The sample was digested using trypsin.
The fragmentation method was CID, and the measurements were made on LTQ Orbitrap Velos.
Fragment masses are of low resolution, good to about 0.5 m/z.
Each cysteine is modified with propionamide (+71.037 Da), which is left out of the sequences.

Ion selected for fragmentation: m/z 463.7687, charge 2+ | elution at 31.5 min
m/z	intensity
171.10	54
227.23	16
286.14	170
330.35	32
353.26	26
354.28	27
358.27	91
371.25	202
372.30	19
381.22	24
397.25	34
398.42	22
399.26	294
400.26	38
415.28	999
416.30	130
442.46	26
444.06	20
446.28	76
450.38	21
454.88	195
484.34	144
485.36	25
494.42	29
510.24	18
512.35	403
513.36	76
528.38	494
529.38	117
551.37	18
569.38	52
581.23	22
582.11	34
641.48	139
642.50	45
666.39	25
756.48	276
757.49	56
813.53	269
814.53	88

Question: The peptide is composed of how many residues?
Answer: 10 amino acid residues.

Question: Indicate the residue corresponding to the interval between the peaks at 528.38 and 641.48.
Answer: The residue matching the gap of 113.10 is leucine or isoleucine (L/I), residue mass 113.08.

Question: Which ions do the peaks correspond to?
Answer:
- 358.27: y4+
- 415.28: y5+
- 528.38: y6+
- 641.48: y7+
- 756.48: y8+
- 813.53: y9+
- 171.10: b2+
- 286.14: b3+
- 399.26: b4+
- 512.35: b5+
- 569.38: b6+
- 666.39: b7+
- 397.25: y5-H2O+
- 381.22: b4-H2O+
- 494.42: b5-H2O+
- 551.37: b6-H2O+
- 371.25: a4+
- 484.34: a5+
- 454.88: precursor-H2O++
- 400.26: b4+ isotope
- 416.30: y5+ isotope
- 513.36: b5+ isotope
- 529.38: y6+ isotope
- 642.50: y7+ isotope
- 757.49: y8+ isotope
- 814.53: y9+ isotope

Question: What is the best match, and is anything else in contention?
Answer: IGDLIGPGGK
Est. probability: 99%
Also possible: none found

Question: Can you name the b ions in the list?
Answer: b2, b3, b4, b5, b6 and b7.